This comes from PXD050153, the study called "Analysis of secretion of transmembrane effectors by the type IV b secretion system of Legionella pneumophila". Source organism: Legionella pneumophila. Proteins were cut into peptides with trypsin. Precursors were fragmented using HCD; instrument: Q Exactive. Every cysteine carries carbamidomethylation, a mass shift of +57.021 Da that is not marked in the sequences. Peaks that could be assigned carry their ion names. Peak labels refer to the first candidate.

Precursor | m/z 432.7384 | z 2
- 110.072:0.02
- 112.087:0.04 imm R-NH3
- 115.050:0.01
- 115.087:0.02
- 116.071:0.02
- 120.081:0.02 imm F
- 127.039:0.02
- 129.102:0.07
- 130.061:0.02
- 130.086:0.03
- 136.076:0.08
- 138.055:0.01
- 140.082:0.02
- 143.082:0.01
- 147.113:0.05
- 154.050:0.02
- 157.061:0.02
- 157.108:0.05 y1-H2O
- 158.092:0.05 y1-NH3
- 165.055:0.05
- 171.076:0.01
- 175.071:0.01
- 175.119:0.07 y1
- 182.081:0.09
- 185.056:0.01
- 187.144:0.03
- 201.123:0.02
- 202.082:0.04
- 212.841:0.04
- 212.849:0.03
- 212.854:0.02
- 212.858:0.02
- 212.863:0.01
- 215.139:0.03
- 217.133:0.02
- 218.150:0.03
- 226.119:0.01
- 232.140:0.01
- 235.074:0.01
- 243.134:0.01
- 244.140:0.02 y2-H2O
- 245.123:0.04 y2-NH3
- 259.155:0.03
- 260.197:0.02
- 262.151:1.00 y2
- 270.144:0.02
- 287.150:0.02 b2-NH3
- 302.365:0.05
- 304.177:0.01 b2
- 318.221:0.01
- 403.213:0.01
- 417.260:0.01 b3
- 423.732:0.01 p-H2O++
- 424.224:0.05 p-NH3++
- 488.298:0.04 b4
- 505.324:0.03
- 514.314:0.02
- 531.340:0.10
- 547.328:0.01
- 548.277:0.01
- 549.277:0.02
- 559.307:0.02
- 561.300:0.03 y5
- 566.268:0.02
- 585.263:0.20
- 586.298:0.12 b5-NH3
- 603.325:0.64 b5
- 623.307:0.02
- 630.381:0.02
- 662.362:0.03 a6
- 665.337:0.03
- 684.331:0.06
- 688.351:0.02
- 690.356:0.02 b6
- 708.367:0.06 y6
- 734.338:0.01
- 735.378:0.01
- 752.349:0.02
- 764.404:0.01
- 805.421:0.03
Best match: RFLADSR - confident
Molecular formula: C37H61N13O11
Monoisotopic mass: 863.4613 Da
Precursor mass error: +1.0 ppm
Bonds covered: 6 of 6
Observed mass: 863.462 Da